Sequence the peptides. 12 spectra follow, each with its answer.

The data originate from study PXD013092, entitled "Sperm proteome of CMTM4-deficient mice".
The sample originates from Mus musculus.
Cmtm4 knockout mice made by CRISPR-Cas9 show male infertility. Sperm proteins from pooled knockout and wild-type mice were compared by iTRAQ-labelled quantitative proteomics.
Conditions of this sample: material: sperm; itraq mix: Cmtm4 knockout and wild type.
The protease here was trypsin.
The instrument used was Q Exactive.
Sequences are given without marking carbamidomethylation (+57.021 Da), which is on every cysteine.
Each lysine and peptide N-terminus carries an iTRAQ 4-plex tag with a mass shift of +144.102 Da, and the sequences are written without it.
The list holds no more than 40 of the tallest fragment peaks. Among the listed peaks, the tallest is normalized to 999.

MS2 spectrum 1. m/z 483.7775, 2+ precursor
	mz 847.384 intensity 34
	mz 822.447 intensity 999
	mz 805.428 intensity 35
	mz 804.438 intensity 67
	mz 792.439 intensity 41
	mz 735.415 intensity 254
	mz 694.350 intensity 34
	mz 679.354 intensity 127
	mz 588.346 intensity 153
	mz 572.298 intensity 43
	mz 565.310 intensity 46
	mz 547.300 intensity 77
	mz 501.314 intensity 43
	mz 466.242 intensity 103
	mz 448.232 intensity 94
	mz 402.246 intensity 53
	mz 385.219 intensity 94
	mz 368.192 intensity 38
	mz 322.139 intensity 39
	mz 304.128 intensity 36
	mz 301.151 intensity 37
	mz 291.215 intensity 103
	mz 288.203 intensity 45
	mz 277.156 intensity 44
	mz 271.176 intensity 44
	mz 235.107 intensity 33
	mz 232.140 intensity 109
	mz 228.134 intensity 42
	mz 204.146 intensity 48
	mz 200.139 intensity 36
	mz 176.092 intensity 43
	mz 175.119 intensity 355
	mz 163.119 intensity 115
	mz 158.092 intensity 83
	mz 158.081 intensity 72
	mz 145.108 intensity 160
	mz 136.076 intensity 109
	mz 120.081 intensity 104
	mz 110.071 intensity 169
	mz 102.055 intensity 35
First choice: SFSVNLR - high, 99%
PTMs: only the fixed ones
Molecular formula: C40[13C]3H71N12[15N]O12
Calculated mass: 965.5416 Da
Cleavages seen: 6 of 6
Precursor neutral mass: 965.540 Da
Labelled peaks:
  120.08 immonium F
  145.11 intact tag
  158.09 y1-NH3+
  175.12 y1+
  200.14 internal NL-CO
  204.15 a1+
  228.13 internal NL
  232.14 b1+
  235.11 internal FS
  271.18 y2-NH3+
  288.20 y2+
  301.15 internal SVN
  385.22 y3-NH3+
  402.25 y3+
  448.23 b3-H2O+
  466.24 b3+
  501.31 y4+
  547.30 b4-H2O+
  565.31 b4+
  588.35 y5+
  679.35 b5+
  735.42 y6+
  792.44 b6+

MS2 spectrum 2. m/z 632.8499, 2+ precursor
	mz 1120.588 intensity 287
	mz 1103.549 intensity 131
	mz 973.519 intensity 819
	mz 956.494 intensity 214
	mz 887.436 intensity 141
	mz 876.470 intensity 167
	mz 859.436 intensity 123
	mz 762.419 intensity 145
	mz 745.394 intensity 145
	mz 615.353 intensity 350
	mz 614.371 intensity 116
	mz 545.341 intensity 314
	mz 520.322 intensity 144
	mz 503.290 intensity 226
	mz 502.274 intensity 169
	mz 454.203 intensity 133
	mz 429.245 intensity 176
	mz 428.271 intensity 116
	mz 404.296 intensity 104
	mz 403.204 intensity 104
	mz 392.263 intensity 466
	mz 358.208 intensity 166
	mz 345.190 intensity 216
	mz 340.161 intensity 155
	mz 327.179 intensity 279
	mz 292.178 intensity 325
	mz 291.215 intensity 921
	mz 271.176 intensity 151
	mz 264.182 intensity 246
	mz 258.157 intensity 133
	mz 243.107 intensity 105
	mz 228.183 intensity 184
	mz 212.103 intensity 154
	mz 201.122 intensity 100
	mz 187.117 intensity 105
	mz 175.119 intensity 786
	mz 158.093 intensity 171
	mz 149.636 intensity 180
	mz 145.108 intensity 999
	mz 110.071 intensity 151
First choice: FPNQNQTK - high, 99%
PTMs: only the fixed ones
Molecular formula: C50[13C]6H89N15[15N]2O16
Calculated mass: 1263.6815 Da
Cleavages seen: 6 of 7
Precursor neutral mass: 1263.685 Da
Labelled peaks:
  145.11 intact tag
  264.18 a1+
  291.22 y1+
  292.18 b1+
  340.16 internal PNQ
  392.26 y2+
  454.20 internal PNQN
  503.29 y3-NH3+
  520.32 y3+
  745.39 y5-NH3+
  762.42 y5+
  859.44 y6-NH3+
  876.47 y6+
  956.49 y7-NH3+
  973.52 y7+

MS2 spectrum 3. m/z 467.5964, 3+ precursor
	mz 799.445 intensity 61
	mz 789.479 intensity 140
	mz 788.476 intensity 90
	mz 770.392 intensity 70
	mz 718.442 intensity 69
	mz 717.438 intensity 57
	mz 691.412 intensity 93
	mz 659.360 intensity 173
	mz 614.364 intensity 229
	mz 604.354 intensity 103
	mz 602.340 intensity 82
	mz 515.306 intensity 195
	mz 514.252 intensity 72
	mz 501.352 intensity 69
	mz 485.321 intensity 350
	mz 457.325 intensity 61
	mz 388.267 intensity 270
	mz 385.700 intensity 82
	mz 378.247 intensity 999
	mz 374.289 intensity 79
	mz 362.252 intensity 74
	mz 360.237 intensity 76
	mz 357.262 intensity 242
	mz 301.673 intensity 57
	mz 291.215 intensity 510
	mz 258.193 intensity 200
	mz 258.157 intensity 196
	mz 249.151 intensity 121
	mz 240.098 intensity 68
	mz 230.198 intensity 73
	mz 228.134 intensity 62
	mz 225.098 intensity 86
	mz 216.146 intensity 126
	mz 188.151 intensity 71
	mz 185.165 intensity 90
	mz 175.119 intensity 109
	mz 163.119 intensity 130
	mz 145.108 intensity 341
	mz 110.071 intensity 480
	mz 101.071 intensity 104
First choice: LVQEQGSHSK - high, 99%
PTMs: only the fixed ones
Molecular formula: C54[13C]6H101N17[15N]2O19
Calculated mass: 1399.7663 Da
Cleavages seen: 9 of 9
Precursor neutral mass: 1399.767 Da
Labelled peaks:
  101.07 immonium Q
  110.07 immonium H
  145.11 intact tag
  225.10 internal SH
  228.13 internal VQ
  230.20 a1+
  249.15 y3-H2O++
  258.16 y3++
  258.19 b1+
  291.22 y1+
  301.67 y4++
  357.26 b2+
  360.24 y2-H2O+
  378.25 y2+
  385.70 y6-NH3++
  457.33 a3+
  485.32 b3+
  514.25 y8-NH3++
  515.31 y3+
  602.34 y4+
  614.36 b4+
  659.36 y5+
  770.39 y6-NH3+
  799.45 b6+

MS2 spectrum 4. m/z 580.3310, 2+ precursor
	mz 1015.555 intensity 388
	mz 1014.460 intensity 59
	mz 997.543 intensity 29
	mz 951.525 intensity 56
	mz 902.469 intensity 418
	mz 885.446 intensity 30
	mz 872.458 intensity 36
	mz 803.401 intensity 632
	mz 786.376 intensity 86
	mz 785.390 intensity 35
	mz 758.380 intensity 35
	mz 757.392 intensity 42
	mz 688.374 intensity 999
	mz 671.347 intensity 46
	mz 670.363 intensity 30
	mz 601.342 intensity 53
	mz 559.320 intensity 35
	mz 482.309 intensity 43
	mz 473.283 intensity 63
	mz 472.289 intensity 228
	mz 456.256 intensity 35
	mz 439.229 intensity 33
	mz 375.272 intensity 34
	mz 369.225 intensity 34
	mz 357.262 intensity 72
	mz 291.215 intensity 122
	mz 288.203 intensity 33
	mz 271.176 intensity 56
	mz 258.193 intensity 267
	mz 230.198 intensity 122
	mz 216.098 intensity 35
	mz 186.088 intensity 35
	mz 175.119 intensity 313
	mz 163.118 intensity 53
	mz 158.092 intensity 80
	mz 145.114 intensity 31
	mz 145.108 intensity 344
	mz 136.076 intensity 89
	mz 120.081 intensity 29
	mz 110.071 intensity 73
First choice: LSQQAAELR - high, 98%
PTMs: only the fixed ones
Molecular formula: C46[13C]3H86N15[15N]O16
Calculated mass: 1158.6479 Da
Cleavages seen: 5 of 8
Precursor neutral mass: 1158.647 Da
Labelled peaks:
  145.11 intact tag
  158.09 y1-NH3+
  175.12 y1+
  230.20 a1+
  258.19 b1+
  271.18 y2-NH3+
  288.20 y2+
  456.26 b3-NH3+
  473.28 b3+
  559.32 y5+
  601.34 b4+
  872.46 b7+
  885.45 y8-NH3+
  902.47 y8+

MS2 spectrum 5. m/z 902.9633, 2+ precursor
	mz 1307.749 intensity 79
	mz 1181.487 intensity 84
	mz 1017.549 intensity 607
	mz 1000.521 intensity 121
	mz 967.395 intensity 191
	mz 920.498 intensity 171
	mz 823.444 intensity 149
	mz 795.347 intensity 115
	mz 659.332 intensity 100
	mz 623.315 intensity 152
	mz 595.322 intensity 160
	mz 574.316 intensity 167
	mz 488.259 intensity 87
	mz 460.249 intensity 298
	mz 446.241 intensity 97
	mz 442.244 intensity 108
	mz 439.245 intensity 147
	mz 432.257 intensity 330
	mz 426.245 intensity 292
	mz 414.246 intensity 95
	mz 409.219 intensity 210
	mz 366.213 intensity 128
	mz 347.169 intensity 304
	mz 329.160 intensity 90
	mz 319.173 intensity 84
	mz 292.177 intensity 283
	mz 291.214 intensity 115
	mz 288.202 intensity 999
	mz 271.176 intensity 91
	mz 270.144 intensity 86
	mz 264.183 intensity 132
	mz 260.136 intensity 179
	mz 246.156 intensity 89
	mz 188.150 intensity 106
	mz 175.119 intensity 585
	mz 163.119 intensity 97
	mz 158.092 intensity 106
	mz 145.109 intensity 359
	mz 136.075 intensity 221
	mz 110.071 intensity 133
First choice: FFYGEPPPATQPPGR - high, 99%
PTMs: only the fixed ones
Molecular formula: C83[13C]3H121N20[15N]O22
Calculated mass: 1803.9066 Da
Cleavages seen: 8 of 14
Precursor neutral mass: 1803.912 Da
Labelled peaks:
  136.08 immonium Y
  145.11 intact tag
  158.09 y1-NH3+
  175.12 y1+
  264.18 a1+
  270.14 internal PAT
  292.18 b1+
  409.22 y4-NH3+
  426.25 y4+
  439.25 b2+
  574.32 a3+
  659.33 b4+
  823.44 y8+
  920.50 y9+
  1000.52 y10-NH3+
  1017.55 y10+

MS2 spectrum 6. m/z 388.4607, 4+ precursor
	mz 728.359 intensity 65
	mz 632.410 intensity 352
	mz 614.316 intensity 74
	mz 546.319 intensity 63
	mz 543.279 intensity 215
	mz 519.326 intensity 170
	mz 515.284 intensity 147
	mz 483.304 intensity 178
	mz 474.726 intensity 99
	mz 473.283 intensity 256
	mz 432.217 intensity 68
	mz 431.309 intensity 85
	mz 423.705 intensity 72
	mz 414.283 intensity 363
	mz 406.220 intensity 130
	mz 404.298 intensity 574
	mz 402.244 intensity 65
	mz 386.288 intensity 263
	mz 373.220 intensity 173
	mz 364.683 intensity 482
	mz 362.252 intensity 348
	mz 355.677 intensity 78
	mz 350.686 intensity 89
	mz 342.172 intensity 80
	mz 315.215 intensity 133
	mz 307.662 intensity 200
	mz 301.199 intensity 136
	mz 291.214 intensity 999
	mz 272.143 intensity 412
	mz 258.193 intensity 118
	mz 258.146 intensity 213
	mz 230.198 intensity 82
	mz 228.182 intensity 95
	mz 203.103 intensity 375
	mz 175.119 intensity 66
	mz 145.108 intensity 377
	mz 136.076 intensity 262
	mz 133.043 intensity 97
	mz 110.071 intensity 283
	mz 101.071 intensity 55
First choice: FNHANYGLQAK - fairly high, 90%
PTMs: only the fixed ones
Molecular formula: C65[13C]6H107N19[15N]2O18
Calculated mass: 1549.8245 Da
Cleavages seen: 7 of 10
Precursor neutral mass: 1549.814 Da
Labelled peaks:
  101.07 immonium Q
  110.07 immonium H
  136.08 immonium Y
  145.11 intact tag
  272.14 b3++
  291.21 y1+
  307.66 b4++
  355.68 b5-H2O++
  362.25 y2+
  364.68 b5++
  406.22 b2+
  473.28 y3-NH3+
  474.73 b7++
  515.28 a3+
  543.28 b3+
  614.32 b4+
  728.36 b5+

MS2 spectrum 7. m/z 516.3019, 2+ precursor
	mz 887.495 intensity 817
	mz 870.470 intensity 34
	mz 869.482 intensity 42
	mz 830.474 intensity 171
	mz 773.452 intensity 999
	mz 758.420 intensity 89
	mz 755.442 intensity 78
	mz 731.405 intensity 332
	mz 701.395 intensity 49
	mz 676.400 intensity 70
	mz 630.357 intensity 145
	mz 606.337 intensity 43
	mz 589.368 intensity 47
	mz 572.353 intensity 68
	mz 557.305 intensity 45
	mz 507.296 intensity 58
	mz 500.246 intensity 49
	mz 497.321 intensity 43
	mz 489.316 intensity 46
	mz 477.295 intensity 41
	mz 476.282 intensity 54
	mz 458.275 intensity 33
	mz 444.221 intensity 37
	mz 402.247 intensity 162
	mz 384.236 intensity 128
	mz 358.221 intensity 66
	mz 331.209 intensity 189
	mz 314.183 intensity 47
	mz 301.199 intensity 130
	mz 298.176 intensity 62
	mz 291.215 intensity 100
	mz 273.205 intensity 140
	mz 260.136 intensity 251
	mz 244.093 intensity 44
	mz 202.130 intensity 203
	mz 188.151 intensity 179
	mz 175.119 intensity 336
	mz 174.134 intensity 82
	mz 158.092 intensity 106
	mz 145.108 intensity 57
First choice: GVTIGEGVR - high, 99%
PTMs: only the fixed ones
Molecular formula: C41[13C]3H78N13[15N]O14
Calculated mass: 1030.5893 Da
Cleavages seen: 7 of 8
Precursor neutral mass: 1030.589 Da
Labelled peaks:
  145.11 intact tag
  158.09 y1-NH3+
  174.13 a1+
  175.12 y1+
  202.13 b1+
  244.09 internal GEG
  273.21 a2+
  301.20 b2+
  314.18 y3-NH3+
  331.21 y3+
  384.24 b3-H2O+
  402.25 b3+
  497.32 b4-H2O+
  500.25 y5-NH3+
  507.30 precursor-H2O++
  572.35 b5+
  630.36 y6+
  701.40 b6+
  731.41 y7+
  758.42 b7+
  830.47 y8+

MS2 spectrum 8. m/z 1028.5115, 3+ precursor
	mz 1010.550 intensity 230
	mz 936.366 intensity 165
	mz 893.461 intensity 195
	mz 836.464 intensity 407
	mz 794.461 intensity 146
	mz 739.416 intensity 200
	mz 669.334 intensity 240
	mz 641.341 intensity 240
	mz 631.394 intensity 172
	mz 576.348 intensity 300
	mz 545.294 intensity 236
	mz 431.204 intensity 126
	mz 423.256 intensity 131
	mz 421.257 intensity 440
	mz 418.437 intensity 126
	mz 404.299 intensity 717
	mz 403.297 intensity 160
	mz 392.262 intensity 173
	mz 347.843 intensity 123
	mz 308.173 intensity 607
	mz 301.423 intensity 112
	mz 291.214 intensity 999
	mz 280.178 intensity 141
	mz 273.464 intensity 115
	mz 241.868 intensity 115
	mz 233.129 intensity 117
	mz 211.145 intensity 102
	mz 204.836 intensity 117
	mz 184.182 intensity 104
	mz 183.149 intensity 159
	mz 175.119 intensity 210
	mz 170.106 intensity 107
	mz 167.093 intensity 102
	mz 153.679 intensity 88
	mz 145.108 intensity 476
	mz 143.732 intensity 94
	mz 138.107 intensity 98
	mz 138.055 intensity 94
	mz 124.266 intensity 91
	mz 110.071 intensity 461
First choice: YIPLYTGHVQSTDADNVDNPYGDIK - fairly high, 90%
PTMs: only the fixed ones
Molecular formula: C132[13C]6H207N33[15N]2O45
Calculated mass: 3082.5127 Da
Cleavages seen: 10 of 24
Precursor neutral mass: 3082.513 Da
Labelled peaks:
  110.07 immonium H
  145.11 intact tag
  183.15 internal IP-CO
  211.15 internal IP
  280.18 a1+
  291.21 y1+
  308.17 b1+
  404.30 y2+
  421.26 b2+
  545.29 b8++
  576.35 y4+
  631.39 b4+
  669.33 internal PLYTGH
  739.42 y5+
  794.46 b5+
  836.46 y6+

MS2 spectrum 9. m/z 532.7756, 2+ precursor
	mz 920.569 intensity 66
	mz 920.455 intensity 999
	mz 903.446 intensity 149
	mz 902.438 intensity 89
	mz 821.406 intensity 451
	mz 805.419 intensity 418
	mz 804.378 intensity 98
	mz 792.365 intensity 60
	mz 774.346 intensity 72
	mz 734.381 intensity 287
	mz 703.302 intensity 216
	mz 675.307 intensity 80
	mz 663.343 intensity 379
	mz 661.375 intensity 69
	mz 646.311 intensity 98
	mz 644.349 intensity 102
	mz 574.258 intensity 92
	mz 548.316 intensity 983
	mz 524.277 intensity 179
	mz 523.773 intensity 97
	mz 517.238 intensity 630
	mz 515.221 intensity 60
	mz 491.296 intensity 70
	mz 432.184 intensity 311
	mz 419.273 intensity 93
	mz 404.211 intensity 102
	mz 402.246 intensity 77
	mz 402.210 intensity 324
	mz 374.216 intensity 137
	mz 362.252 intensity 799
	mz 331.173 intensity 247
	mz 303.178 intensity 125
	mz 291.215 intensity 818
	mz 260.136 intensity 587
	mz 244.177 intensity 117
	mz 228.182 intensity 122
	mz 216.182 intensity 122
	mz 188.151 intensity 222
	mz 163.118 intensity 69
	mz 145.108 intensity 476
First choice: DAADGEAK - high, 99%
PTMs: only the fixed ones
Molecular formula: C38[13C]6H73N11[15N]2O17
Calculated mass: 1063.5389 Da
Cleavages seen: 7 of 7
Precursor neutral mass: 1063.537 Da
Labelled peaks:
  145.11 intact tag
  260.14 b1+
  291.22 y1+
  303.18 a2+
  331.17 b2+
  362.25 y2+
  374.22 a3+
  402.21 b3+
  491.30 y3+
  517.24 b4+
  523.77 precursor-H2O++
  548.32 y4+
  574.26 b5+
  646.31 y5-NH3+
  663.34 y5+
  675.31 a6+
  703.30 b6+
  734.38 y6+
  774.35 b7+
  805.42 y7+

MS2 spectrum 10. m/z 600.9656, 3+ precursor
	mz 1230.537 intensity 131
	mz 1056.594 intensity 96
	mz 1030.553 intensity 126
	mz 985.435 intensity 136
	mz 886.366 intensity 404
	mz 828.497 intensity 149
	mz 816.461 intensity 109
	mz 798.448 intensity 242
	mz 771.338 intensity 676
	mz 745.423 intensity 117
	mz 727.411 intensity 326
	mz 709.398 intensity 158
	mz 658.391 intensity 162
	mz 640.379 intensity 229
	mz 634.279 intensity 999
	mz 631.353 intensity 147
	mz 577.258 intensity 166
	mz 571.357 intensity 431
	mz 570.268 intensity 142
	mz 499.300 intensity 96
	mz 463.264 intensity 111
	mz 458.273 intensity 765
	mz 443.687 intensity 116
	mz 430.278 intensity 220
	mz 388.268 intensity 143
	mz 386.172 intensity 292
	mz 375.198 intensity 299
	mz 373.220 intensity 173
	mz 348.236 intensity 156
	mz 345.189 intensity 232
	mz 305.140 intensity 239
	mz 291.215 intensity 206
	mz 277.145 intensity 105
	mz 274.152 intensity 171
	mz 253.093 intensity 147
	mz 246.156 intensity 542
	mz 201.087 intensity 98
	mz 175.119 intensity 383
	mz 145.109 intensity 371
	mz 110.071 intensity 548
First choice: EALLSSAVDHGSDEAR - high, 99%
PTMs: only the fixed ones
Molecular formula: C71[13C]3H121N22[15N]O29
Calculated mass: 1799.8772 Da
Cleavages seen: 14 of 15
Precursor neutral mass: 1799.875 Da
Labelled peaks:
  110.07 immonium H
  145.11 intact tag
  175.12 y1+
  201.09 internal EA
  246.16 y2+
  253.09 internal DH
  274.15 b1+
  345.19 b2+
  375.20 y3+
  386.17 y7++
  430.28 a3+
  443.69 y8++
  458.27 b3+
  571.36 b4+
  577.26 y5+
  634.28 y6+
  640.38 b5-H2O+
  658.39 b5+
  727.41 b6-H2O+
  745.42 b6+
  771.34 y7+
  798.45 b7-H2O+
  816.46 b7+
  886.37 y8+
  985.44 y9+
  1030.55 b9+
  1230.54 y12+

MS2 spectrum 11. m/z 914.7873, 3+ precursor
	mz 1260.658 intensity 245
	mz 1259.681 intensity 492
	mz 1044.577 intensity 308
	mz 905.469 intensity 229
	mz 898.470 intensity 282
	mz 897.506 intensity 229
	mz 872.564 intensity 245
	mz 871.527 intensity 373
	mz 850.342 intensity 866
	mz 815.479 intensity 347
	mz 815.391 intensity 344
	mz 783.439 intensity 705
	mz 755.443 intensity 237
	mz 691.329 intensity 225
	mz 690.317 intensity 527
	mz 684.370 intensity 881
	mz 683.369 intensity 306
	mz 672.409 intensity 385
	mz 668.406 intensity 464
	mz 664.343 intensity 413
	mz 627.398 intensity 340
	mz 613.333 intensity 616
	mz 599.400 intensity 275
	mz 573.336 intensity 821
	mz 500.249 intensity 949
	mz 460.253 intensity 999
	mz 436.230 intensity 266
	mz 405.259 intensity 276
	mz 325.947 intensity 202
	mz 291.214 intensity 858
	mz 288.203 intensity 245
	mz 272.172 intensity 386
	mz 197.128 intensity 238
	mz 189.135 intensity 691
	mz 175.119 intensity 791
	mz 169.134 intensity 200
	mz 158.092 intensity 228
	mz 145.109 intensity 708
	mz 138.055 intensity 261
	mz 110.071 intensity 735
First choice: NSNTECPVSNVHSQTQFPSPVLR - fairly high, 90%
PTMs: only the fixed ones
Molecular formula: C113[13C]3H184N35[15N]O39S
Calculated mass: 2741.3313 Da
Cleavages seen: 9 of 22
Precursor neutral mass: 2741.340 Da
Labelled peaks:
  110.07 immonium H
  145.11 intact tag
  158.09 y1-NH3+
  175.12 y1+
  288.20 y2+
  668.41 y6+
  690.32 b5+
  815.48 y7+
  850.34 b6+
  898.47 y16++
  1044.58 y9+
  1259.68 y11+

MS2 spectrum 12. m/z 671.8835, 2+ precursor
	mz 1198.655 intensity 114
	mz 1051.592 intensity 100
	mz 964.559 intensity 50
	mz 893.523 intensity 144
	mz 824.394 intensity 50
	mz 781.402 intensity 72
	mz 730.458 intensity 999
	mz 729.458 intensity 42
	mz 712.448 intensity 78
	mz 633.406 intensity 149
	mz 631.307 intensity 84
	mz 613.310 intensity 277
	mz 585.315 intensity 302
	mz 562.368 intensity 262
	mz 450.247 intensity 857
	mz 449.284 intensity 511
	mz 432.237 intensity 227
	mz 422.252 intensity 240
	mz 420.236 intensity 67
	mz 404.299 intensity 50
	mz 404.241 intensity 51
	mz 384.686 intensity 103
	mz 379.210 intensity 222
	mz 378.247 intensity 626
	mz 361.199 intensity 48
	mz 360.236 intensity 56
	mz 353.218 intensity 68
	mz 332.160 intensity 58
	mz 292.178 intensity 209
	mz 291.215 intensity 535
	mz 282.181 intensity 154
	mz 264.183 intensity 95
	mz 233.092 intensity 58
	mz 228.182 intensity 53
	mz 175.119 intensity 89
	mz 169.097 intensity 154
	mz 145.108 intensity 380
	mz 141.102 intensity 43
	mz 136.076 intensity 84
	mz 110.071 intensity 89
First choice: FSAYPALASK - high, 99%
PTMs: only the fixed ones
Molecular formula: C58[13C]6H99N13[15N]2O16
Calculated mass: 1341.7536 Da
Cleavages seen: 9 of 9
Precursor neutral mass: 1341.752 Da
Labelled peaks:
  136.08 immonium Y
  141.10 internal PA-CO
  145.11 intact tag
  169.10 internal PA
  264.18 a1+
  282.18 internal PAL
  291.22 y1+
  292.18 b1+
  332.16 internal AYP
  353.22 internal PALA
  360.24 y2-H2O+
  361.20 b2-H2O+
  378.25 y2+
  379.21 b2+
  422.25 a3+
  432.24 b3-H2O+
  449.28 y3+
  450.25 b3+
  562.37 y4+
  585.32 a4+
  613.31 b4+
  633.41 y5+
  712.45 y6-H2O+
  730.46 y6+
  781.40 b6+
  893.52 y7+
  964.56 y8+
  1051.59 y9+